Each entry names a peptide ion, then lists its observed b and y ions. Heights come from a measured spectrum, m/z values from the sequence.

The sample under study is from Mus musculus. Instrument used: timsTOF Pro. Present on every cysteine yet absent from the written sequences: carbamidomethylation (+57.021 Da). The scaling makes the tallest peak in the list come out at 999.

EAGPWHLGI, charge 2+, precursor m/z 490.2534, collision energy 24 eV
    439.266: 999 [y4]
    779.420: 744 [y7]
    722.398: 715 [y6]
    302.207: 588 [y3]
    625.346: 490 [y5]
    791.383: 431 [b7]
    848.405: 88 [b8]

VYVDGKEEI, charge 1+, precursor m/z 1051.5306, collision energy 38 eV
    575.304: 999 [y5]
    534.256: 923 [b5]
    662.351: 923 [b6]
    789.399: 848 [y7]
    791.393: 603 [b7]
    920.436: 490 [b8]
    518.282: 452 [y4]
    690.330: 377 [y6]

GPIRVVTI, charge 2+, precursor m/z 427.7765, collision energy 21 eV
    622.404: 999 [b6]
    723.451: 579 [b7]
    700.472: 282 [y6]
    587.388: 266 [y5]
    424.267: 261 [b4]
    523.335: 51 [b5]

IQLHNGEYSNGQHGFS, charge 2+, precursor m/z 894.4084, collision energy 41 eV
    746.322: 999 [y7]
    492.293: 810 [b4]
    447.199: 770 [y4]
    663.357: 702 [b6]
    996.417: 446 [y9]
    792.400: 378 [b7]
    606.336: 364 [b5]
    632.279: 338 [y6]

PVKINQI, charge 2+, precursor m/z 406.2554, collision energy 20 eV
    615.382: 999 [y5]
    714.451: 742 [y6]
    487.287: 733 [y4]
    374.203: 676 [y3]
    325.223: 580 [b3]
    680.409: 571 [b6]
    552.350: 561 [b5]
    438.307: 314 [b4]

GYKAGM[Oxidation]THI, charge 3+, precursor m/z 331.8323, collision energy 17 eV
    387.202: 999 [y7++]
    468.734: 767 [y8++]
    645.302: 515 [y6]
    420.224: 360 [b4]
    773.397: 357 [y7]
    477.246: 346 [b5]
    517.244: 296 [y4]
    574.265: 269 [y5]
    323.155: 215 [y6++]
    431.697: 202 [b8++]
    349.187: 188 [b3]
    370.208: 185 [y3]
    725.329: 161 [b7]

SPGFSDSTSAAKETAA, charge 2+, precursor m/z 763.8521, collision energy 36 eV
    590.314: 999 [y6]
    779.321: 751 [b8]
    748.384: 613 [y8]
    591.241: 579 [b6]
    849.431: 510 [y9]
    391.182: 503 [y4]
    936.463: 475 [y10]
    1008.427: 475 [b11]
    937.390: 441 [b10]
    389.182: 407 [b4]
    476.214: 407 [b5]
    661.352: 407 [y7]
    678.273: 393 [b7]
    866.353: 324 [b9]
    519.277: 310 [y5]
    1051.490: 282 [y11]

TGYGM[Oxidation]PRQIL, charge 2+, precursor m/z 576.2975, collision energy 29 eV
    626.398: 999 [y5]
    830.455: 505 [y7]
    773.434: 476 [y6]
    907.409: 422 [b8]
    1020.493: 404 [b9]
    529.346: 357 [y4]
    526.197: 321 [b5]
    993.519: 291 [y8]
    379.161: 280 [b4]
    1050.540: 238 [y9]
    779.350: 208 [b7]

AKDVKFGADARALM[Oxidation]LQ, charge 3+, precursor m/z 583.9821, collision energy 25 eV
    745.893: 999 [b14++]
    689.398: 944 [b6]
    502.264: 922 [b10++]
    718.390: 889 [y13++]
    746.420: 856 [b7]
    775.903: 823 [y14++]
    802.435: 746 [b15++]
    672.375: 702 [b13++]
    374.213: 670 [y6++]
    315.166: 648 [b3]
    407.196: 626 [y3]
    414.235: 516 [b4]
    591.317: 483 [y5]
    1004.519: 439 [y9]
    520.280: 395 [y4]
    580.315: 340 [b11++]
    932.484: 285 [b9]
    818.455: 121 [y7]

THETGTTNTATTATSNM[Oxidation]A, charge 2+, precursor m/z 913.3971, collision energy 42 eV
    610.250: 999 [y6]
    368.156: 691 [b3]
    539.213: 597 [y5]
    469.204: 490 [b4]
    351.133: 409 [y3]
    627.273: 382 [b6]
    883.383: 349 [y9]
    526.226: 342 [b5]
    711.298: 309 [y7]
    728.321: 309 [b7]
    1098.473: 288 [y11]
    842.364: 282 [b8]
    812.345: 248 [y8]
    943.412: 241 [b9]
    1014.449: 235 [b10]
    438.165: 148 [y4]

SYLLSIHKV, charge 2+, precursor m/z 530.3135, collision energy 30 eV
    583.356: 999 [y5]
    809.524: 923 [y7]
    696.440: 645 [y6]
    383.240: 491 [y3]
    814.446: 154 [b7]
    477.271: 152 [b4]
    496.324: 152 [y4]
    364.187: 142 [b3]
    677.387: 82 [b6]
    942.541: 74 [b8]
    972.588: 74 [y8]

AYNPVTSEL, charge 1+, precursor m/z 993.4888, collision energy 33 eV
    645.345: 999 [y6]
    862.394: 840 [b8]
    759.388: 824 [y7]
    545.272: 476 [b5]
    349.151: 444 [b3]
    733.352: 412 [b7]
    446.203: 373 [b4]
    646.320: 325 [b6]
    449.224: 79 [y4]